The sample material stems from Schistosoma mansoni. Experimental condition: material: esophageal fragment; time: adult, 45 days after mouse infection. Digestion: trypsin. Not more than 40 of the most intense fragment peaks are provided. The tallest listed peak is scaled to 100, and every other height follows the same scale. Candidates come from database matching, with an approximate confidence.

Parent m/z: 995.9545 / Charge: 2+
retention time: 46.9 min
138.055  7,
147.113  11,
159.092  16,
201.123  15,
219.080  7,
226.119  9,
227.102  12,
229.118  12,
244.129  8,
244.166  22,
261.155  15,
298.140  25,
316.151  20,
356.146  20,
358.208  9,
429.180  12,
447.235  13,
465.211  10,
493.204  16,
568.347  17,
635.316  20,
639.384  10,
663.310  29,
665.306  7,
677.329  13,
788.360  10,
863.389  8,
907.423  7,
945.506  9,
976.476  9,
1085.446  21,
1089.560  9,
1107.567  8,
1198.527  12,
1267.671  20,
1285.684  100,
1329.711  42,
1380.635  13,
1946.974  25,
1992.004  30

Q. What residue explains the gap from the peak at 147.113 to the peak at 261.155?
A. The peaks are 114.042 apart, matching asparagine (N) with residue mass 114.043.

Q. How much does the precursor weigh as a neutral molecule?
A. The calculation (m/z − 1.00728) × 2 returns 1989.894 Da.

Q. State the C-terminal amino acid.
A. K (lysine).

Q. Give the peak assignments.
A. b3-H2O (298.140), b9 (1085.446), b3 (316.151), immonium W (159.092), a2 (201.123), y2 (261.155), y3 (447.235), b2 (229.118), b4-H2O (429.180), b10 (1198.527), y1 (147.113), y9-CH4SO (1107.567), y2-NH3 (244.129), y5 (665.306)

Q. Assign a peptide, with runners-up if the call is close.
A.
#1 DLSMVC[Carbamidomethyl]NHQIQAM[Oxidation]WNK: 0.99

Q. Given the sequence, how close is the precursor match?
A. Theory gives m/z 995.9502; the error is then +4.3 ppm.

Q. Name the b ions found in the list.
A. b2, b3, b9 and b10.